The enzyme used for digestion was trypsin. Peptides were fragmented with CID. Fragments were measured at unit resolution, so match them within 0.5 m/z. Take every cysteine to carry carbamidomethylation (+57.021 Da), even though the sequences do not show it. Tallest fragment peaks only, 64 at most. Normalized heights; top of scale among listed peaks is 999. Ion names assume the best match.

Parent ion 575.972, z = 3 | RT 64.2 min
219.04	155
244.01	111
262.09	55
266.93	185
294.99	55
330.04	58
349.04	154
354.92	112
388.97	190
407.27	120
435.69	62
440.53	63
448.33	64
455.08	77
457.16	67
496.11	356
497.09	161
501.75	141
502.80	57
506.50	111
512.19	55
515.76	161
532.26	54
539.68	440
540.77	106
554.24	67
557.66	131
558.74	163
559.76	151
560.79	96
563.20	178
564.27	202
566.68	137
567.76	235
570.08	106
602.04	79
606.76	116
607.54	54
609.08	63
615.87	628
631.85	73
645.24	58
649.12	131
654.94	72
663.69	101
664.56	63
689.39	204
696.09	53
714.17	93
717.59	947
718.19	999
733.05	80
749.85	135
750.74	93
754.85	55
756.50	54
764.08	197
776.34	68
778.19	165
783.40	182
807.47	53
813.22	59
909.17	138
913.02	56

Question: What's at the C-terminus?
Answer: That is arginine (R).

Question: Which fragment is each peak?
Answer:
262.09  y(2) +SR
496.11  y(4) +FS
457.16  y(8)^2
563.20  y(10)^2 +LV
749.85  y(13)^2 +PEF
407.27  b(7)^2
435.69  b(8)^2 +G
515.76  b(9)^2 +C
615.87  b(11)^2 +SL
689.39  b(12)^2 +F
733.05  b(13)^2 +S
776.34  b(14)^2 +S
570.08  p-18^3
497.09  y(4) isotope

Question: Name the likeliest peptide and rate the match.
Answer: {"KVPEFLVGCSLFSSR": "almost certain"}